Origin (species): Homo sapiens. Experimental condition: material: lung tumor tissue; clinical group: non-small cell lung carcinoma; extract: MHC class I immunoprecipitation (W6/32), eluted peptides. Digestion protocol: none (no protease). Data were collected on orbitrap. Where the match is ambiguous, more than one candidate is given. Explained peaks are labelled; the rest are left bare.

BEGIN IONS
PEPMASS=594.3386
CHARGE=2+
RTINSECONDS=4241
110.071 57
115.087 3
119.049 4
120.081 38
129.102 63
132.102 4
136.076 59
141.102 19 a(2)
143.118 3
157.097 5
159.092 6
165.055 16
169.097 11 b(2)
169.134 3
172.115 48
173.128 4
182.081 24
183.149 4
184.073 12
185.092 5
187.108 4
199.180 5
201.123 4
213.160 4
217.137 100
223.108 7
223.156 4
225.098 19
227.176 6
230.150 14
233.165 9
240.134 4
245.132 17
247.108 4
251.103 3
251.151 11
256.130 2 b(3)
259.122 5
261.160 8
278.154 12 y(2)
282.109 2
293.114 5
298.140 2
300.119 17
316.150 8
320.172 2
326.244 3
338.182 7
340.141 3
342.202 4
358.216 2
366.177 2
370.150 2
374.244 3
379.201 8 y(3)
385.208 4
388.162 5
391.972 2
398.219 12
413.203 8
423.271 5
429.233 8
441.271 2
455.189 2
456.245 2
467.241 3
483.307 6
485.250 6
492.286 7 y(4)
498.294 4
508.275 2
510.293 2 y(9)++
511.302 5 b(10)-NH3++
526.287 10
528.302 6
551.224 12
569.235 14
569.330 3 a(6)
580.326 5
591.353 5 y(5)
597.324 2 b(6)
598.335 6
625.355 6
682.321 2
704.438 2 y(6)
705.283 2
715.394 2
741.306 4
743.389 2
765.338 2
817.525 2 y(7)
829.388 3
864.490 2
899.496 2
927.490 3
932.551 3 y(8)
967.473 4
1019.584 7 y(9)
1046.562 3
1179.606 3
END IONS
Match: APSDLLVLTKM
Probability correct: 0.90
Modifications: none
Bond coverage: 8 of 10
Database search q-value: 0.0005
Residues whose order the peaks leave open: A1-P2, K10-M11